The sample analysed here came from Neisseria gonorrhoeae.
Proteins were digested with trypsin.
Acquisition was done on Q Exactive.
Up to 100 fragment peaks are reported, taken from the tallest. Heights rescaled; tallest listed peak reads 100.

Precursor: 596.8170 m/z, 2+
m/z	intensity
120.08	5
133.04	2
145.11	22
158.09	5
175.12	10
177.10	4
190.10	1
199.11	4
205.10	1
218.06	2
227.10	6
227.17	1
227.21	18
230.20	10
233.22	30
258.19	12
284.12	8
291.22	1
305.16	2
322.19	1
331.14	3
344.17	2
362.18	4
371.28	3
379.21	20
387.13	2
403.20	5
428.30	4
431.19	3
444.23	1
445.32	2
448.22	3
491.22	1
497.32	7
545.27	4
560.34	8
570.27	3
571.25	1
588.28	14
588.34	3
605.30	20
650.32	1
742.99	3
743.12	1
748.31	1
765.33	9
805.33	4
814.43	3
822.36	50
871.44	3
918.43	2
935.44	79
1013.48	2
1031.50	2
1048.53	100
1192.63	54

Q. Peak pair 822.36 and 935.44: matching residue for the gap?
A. For a gap of 113.08, the match is leucine or isoleucine (L/I), with residue mass 113.08.

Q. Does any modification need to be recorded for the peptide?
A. Yep: an iTRAQ 4-plex tag on the N-terminus and carbamidomethylation on C4.

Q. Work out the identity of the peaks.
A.
120.08  imm. F
133.04  imm. C(cam)
145.11  whole tag
158.09  y1-NH3
175.12  y1
177.10  internal-GF-CO
199.11  internal-PE-CO
205.10  internal-GF
218.06  internal-GC(+57.02)
227.10  internal-PE
230.20  a1
258.19  b1
284.12  internal-PEG
305.16  y2-NH3
322.19  y2
331.14  internal-LGC(+57.02)
362.18  y3-NH3
371.28  b2
379.21  y3
387.13  internal-C(+57.02)PE
428.30  b3
431.19  internal-PEGF
491.22  y4-NH3
588.28  y5-NH3
605.30  y5
748.31  y6-NH3
765.33  y6
805.33  y7-NH3
814.43  b6
822.36  y7
871.44  b7
935.44  y8
1192.63  precursor

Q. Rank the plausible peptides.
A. (+144.10)-LLGC(+57.02)PEGFR - 0.99

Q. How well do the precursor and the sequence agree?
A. +0.2 ppm, based on a calculated m/z of 596.8169.

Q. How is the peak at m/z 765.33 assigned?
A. Identity of m/z 765.33: y6 - the last 6 residues (CPEGFR), charge 1+.